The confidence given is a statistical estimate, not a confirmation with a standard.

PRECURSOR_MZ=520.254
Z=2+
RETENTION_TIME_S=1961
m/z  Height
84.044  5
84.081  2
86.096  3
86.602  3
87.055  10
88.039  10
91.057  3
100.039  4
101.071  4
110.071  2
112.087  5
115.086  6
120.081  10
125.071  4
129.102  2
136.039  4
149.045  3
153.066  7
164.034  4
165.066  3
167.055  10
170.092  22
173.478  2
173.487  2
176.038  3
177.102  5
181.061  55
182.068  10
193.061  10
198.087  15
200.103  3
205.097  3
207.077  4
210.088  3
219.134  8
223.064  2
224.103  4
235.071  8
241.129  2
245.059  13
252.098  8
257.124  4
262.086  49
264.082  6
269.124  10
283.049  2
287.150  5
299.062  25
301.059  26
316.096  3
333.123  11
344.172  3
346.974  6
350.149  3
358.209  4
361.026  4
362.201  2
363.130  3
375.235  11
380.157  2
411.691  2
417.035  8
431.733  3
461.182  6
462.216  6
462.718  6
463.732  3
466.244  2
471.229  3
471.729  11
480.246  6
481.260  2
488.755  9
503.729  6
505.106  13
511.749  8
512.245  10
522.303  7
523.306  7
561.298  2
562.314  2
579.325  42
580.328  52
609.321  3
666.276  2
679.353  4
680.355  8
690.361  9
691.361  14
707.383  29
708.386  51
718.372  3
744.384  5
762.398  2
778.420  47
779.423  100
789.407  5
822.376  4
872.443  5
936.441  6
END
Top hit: NM[Oxidation]AQGFRTV
Match probability: 99%
Chemical formula: C43H70N14O14S
Explained intensity: 30%
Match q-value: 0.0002
From protein: 2'-5'-oligoadenylate synthase 3 (OAS3, Q9Y6K5)
Marked peaks:
mz,ion
84.044,immonium Q-NH3
87.055,a1
101.071,immonium Q
112.087,immonium R-NH3
120.081,immonium F
198.087,b2-CH4SO
219.134,y2
245.059,b2-NH3
257.124,internal-AQG
262.086,b2
269.124,b3-CH4SO
316.096,b3-NH3
333.123,b3
358.209,y3-NH3
375.235,y3
461.182,b4
522.303,y4
579.325,y5
690.361,y6-NH3
707.383,y6
778.420,y7

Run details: organism=Homo sapiens. Sample details: run type: fraction series; strain: SK-N-MC expressing HLA-A*02:01; material: cells; health: Ewing sarcoma; treatment: interferon gamma; dose: 100 IU/mL; time: 24 h; extract: HLA class I peptides (bb7.2 immunoprecipitation); fraction: 6. Digestion protocol: none (no protease). Instrument = Orbitrap Fusion; fragmentation = HCD.